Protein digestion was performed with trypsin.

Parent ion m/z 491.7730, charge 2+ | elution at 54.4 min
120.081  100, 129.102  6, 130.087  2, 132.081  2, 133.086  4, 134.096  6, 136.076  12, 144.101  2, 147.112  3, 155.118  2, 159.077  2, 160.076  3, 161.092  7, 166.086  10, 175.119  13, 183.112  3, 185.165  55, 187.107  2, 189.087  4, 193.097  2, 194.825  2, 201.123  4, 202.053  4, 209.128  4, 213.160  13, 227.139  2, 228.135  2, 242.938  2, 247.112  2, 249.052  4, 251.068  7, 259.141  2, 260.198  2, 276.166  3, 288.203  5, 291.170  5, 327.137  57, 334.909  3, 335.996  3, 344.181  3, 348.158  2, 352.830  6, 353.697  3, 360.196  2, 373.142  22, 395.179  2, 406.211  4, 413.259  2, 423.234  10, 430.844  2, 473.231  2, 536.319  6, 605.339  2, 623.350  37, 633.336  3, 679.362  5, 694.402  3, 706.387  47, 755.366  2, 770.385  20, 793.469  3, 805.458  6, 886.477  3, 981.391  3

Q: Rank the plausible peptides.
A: LVM(ox)SLFTR
Certainty: confident

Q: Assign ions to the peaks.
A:
175.119 → y1 +R
276.166 → y2 +T
423.234 → y3 +F
536.319 → y4 +L
623.350 → y5 +S
770.385 → y6 +M(ox)
213.160 → b2 +LV
360.196 → b3 +M(ox)
259.141 → y2-NH3
406.211 → y3-NH3
605.339 → y5-H2O
706.387 → y6-CH4SO
805.458 → y7-CH4SO
185.165 → a2
183.112 → SL-H2O internal
201.123 → SL internal
247.112 → VM(ox) internal
348.158 → M(ox)SL internal
120.081 → imm. F

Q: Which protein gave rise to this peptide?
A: Glutamate synthase [NADPH] large chain (GCM10007049_12520, A0A918PU68, Echinicola pacifica), residues 534 to 541 (shared; other genes: 1).

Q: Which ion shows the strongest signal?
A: m/z 120.081 represents imm. F, namely the immonium ion of phenylalanine.

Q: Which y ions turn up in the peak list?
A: y1, y2, y3, y4, y5 and y6.

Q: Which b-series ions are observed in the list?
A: b2 and b3.